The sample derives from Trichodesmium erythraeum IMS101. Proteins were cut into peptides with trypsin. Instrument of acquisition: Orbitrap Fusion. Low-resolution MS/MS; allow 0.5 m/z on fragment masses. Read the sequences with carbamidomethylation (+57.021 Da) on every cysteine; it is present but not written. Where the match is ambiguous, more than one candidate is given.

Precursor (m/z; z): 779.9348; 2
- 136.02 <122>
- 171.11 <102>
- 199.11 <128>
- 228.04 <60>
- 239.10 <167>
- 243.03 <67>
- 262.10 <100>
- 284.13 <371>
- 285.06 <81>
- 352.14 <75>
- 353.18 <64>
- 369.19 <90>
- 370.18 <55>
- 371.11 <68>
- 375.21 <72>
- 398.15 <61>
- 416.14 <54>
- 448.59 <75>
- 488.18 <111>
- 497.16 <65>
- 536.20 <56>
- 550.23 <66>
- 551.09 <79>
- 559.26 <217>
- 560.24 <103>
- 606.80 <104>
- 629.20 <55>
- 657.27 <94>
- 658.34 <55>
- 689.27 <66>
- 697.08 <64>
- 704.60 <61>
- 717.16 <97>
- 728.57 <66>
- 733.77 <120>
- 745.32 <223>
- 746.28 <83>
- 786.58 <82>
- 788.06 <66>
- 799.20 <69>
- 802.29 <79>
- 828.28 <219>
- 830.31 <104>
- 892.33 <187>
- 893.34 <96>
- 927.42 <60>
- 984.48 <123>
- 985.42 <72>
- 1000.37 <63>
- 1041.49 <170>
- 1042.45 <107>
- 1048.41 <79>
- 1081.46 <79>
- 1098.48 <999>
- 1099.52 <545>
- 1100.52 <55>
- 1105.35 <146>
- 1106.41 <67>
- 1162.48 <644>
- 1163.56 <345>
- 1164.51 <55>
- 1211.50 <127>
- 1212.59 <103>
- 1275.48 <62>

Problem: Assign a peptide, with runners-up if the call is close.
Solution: LGLIGGGVM(+15.99)GEALLSR
Confidence: 99%

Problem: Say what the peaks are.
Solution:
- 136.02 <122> [n/a]
- 171.11 <102> [b(2)]
- 199.11 <128> [n/a]
- 228.04 <60> [n/a]
- 239.10 <167> [n/a]
- 243.03 <67> [n/a]
- 262.10 <100> [y(2)]
- 284.13 <371> [b(3)]
- 285.06 <81> [n/a]
- 352.14 <75> [n/a]
- 353.18 <64> [n/a]
- 369.19 <90> [a(4)]
- 370.18 <55> [n/a]
- 371.11 <68> [n/a]
- 375.21 <72> [y(3)]
- 398.15 <61> [n/a]
- 416.14 <54> [n/a]
- 448.59 <75> [n/a]
- 488.18 <111> [y(4)]
- 497.16 <65> [n/a]
- 536.20 <56> [n/a]
- 550.23 <66> [b(7)-H2O]
- 551.09 <79> [n/a]
- 559.26 <217> [y(5)]
- 560.24 <103> [y(5) isotope]
- 606.80 <104> [n/a]
- 629.20 <55> [y(13)-H2O++]
- 657.27 <94> [n/a]
- 658.34 <55> [n/a]
- 689.27 <66> [n/a]
- 697.08 <64> [n/a]
- 704.60 <61> [n/a]
- 717.16 <97> [n/a]
- 728.57 <66> [n/a]
- 733.77 <120> [n/a]
- 745.32 <223> [y(7)]
- 746.28 <83> [y(7) isotope]
- 786.58 <82> [n/a]
- 788.06 <66> [n/a]
- 799.20 <69> [n/a]
- 802.29 <79> [n/a]
- 828.28 <219> [n/a]
- 830.31 <104> [n/a]
- 892.33 <187> [y(8)]
- 893.34 <96> [y(8) isotope]
- 927.42 <60> [n/a]
- 984.48 <123> [n/a]
- 985.42 <72> [n/a]
- 1000.37 <63> [b(11)]
- 1041.49 <170> [n/a]
- 1042.45 <107> [n/a]
- 1048.41 <79> [y(10)]
- 1081.46 <79> [n/a]
- 1098.48 <999> [n/a]
- 1099.52 <545> [n/a]
- 1100.52 <55> [n/a]
- 1105.35 <146> [y(11)]
- 1106.41 <67> [y(11) isotope]
- 1162.48 <644> [y(12)]
- 1163.56 <345> [y(12) isotope]
- 1164.51 <55> [n/a]
- 1211.50 <127> [n/a]
- 1212.59 <103> [n/a]
- 1275.48 <62> [y(13)]

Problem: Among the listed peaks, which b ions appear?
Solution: b2, b3 and b11.

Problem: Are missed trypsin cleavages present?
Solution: None present.